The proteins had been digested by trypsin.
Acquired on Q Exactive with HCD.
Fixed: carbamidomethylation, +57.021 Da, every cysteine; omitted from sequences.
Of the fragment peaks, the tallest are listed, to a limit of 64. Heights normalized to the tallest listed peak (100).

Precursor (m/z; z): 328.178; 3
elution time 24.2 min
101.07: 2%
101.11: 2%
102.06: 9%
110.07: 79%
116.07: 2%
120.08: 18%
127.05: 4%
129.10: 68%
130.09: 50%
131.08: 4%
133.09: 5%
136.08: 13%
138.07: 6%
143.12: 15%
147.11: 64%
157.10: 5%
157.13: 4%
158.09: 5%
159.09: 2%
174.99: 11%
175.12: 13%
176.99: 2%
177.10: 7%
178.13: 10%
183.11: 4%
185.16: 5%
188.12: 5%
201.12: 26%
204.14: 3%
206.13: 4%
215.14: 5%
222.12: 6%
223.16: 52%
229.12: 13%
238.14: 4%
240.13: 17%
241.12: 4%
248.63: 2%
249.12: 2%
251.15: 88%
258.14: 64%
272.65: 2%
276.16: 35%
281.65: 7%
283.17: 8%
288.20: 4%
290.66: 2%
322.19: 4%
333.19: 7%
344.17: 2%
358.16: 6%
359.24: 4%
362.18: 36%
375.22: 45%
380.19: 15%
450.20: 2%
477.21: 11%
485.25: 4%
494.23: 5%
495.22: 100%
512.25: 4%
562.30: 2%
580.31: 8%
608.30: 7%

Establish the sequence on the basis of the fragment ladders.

With a charge of 3+, the precursor at m/z 328.178 amounts to 981.512 Da as a neutral molecule.

y series, C-terminal residue first, counted from water plus a proton (19.018):
y1 147.11: +128.09 = K
y2 276.16: +129.05 = E
y3 375.22: +99.06 = V
From the final y ion to the whole peptide (MH+): 607.30 = a gap that this step does not resolve

b series (read from the N-terminus; start 1.007, a proton):
b2 251.15: +250.14 = a gap, perhaps H + L/I
b3 380.19: +129.04 = E
b4 495.22: +115.03 = D
b5 608.30: +113.08 = L/I
Beyond the last b ion, up to the whole peptide (MH+, less water): 356.21 = a gap that this step does not resolve

These singly charged ions give only part of the sequence: [250.14]EDLVEK. Read L as L or I.

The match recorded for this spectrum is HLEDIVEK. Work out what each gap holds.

250.14: HL, 250.143 by calculation
Its calculated mass is 981.513 Da, and the precursor gives 981.512.

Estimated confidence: near certain
Matched peaks:
| m/z | ion |
|---|---|
| 495.22 | b(4) |
| 251.15 | b(2) |
| 110.07 | imm. H |
| 129.10 | y(1)-H2O |
| 258.14 | y(2)-H2O |
| 147.11 | y(1) |
| 223.16 | a(2) |
| 130.09 | y(1)-NH3 |
| 375.22 | y(3) |
| 362.18 | b(3)-H2O |
| 276.16 | y(2) |
| 201.12 | internal DI-CO |
| 380.19 | b(3) |
| 229.12 | internal DI |
| 477.21 | b(4)-H2O |
| 102.06 | imm. E |
| 580.31 | a(5) |
| 608.30 | b(5) |
| 358.16 | internal LED |
| 188.12 | y(3)^2 |
| 101.11 | imm. K |